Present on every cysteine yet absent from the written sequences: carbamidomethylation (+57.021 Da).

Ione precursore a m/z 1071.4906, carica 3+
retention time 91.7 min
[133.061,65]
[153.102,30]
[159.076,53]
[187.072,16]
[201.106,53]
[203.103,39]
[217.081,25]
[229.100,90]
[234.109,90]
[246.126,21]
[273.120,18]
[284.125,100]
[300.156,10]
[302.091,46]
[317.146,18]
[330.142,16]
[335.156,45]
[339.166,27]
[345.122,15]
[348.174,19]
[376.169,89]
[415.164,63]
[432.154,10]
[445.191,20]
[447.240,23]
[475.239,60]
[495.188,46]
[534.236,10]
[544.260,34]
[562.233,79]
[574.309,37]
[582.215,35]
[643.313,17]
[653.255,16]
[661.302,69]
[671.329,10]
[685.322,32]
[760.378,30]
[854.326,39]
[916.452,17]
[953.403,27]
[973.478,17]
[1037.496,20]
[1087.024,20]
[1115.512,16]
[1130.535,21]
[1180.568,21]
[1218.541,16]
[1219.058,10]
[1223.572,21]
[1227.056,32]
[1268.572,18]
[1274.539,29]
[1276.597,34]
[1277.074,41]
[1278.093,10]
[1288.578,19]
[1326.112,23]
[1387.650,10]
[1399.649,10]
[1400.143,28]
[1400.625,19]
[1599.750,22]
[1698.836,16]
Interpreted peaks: 133.061 -> y1+ +N; 234.109 -> y2+ +T; 335.156 -> y3+ +T; 495.188 -> y4+ +C; 582.215 -> y5+ +S; 653.255 -> y6+ +A; 854.326 -> y8+ +SN; 953.403 -> y9+ +V; 1227.056 -> y22++; 1276.597 -> y23++ +V; 1326.112 -> y24++ +V; 1399.649 -> y25++ +F; 187.072 -> b2+ +DA; 284.125 -> b3+ +P; 415.164 -> b4+ +M; 562.233 -> b5+ +F; 661.302 -> b6+ +V; 760.378 -> b7+ +V; 916.452 -> b9+ +GV; 1130.535 -> b20++; 1223.572 -> b22++ +VS; 217.081 -> y2-NH3+; 317.146 -> y3-H2O+; 1218.541 -> y22-NH3++; 159.076 -> a2+; 534.236 -> a5+; 201.106 -> internal PM-CO; 203.103 -> internal TT; 229.100 -> internal PM; 273.120 -> internal SNA; 376.169 -> internal PMF; 475.239 -> internal PMFV; 574.309 -> internal PMFVV; 1400.143 -> y25++ M+1
Plausible peptides:
#1 DAPMFVVGVNEHEYKSDLDIVSNASCTTN [0.99]
Modifications: only the fixed ones | Formula: C136H210N36O50S2 | Calculated mass: 3211.4438 Da | Mass error: +1.9 ppm | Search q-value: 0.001 | Order taken from the database: D1-A2, G8-V9, N10-I20

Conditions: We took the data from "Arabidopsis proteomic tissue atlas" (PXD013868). Sample species: Arabidopsis thaliana. Recorded for this sample: strain: Columbia-0; genotype: wild type. The protease here was trypsin. Mass spectrometer: Q Exactive HF. Fragmentation method: HCD.